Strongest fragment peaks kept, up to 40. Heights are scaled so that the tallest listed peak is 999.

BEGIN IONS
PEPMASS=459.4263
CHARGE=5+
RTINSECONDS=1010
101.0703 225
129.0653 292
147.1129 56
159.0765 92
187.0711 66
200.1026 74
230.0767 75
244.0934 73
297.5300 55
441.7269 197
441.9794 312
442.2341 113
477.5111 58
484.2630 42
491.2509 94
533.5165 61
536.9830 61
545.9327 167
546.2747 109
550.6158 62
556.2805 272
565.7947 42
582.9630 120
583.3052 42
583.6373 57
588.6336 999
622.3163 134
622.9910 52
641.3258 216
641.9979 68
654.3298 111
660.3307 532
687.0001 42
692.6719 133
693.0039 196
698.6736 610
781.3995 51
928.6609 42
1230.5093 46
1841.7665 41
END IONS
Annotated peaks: 147.1129 (y1), 484.2630 (y11+++), 556.2805 (y13+++), 588.6336 (y14+++), 622.3163 (y15+++), 641.3258 (y16+++), 660.3307 (y17+++), 698.6736 (y18+++), 129.0653 (b2), 200.1026 (b3), 101.0703 (a2), 159.0765 (internal-GT), 187.0711 (internal-AD), 230.0767 (internal-DGG), 244.0934 (internal-GAD)
Match: AGADGGTPTDRYNSYNRPRPK [90%]
Mods: none | Chemical formula: C96H149N33O33 | Theoretical neutral mass: 2292.0996 Da | Matched intensity: 62% | Neutral mass: 2292.095 Da

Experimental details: Origin (species): Homo sapiens. Proteins were digested with trypsin. Fragmentation type: HCD.